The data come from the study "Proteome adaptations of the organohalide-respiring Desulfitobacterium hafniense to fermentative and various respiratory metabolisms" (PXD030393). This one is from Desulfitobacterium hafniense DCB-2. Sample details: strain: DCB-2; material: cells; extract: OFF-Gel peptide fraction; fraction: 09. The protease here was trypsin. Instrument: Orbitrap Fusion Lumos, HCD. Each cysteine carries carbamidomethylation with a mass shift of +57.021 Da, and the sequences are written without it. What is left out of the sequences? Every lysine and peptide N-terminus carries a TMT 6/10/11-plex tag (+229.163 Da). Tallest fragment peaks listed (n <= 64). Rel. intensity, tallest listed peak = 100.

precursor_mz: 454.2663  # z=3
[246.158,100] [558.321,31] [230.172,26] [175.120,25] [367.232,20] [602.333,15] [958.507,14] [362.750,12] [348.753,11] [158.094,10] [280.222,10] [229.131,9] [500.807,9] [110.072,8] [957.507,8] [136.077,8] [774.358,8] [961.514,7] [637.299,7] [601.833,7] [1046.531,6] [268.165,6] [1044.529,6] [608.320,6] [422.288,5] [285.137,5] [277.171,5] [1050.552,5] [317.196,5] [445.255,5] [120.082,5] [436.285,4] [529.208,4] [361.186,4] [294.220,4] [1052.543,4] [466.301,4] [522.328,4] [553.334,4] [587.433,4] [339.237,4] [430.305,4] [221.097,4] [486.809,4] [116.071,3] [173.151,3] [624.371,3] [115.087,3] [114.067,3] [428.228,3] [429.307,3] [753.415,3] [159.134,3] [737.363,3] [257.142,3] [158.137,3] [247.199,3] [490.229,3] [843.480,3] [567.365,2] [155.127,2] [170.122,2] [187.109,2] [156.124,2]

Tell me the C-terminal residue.
The residue is arginine (R).

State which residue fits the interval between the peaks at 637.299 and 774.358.
Gap: 137.059 | Match: histidine (H) | Residue mass: 137.059

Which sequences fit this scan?
KHFEDAR (very high)

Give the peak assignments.
110.072 immonium H, 120.082 immonium F, 158.094 y1-NH3, 175.120 y1, 229.131 y2-NH3, 230.172 tag ion, 246.158 y2, 257.142 internal HF-CO, 285.137 internal HF, 294.220 b1^2, 361.186 y3, 362.750 b2^2, 436.285 b3^2, 490.229 y4, 500.807 b4^2, 529.208 internal HFED, 558.321 b5^2, 587.433 b1, 637.299 y5, 774.358 y6

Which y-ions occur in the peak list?
y1, y2, y3, y4, y5 and y6.

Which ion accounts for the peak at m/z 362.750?
The ion b2^2 gives the peak at m/z 362.750; it corresponds to the first 2 residues (KH), charge 2+.

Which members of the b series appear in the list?
b1, b2, b3, b4 and b5.

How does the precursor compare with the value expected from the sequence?
Error in ppm: +7.8 (calculated m/z 454.2628).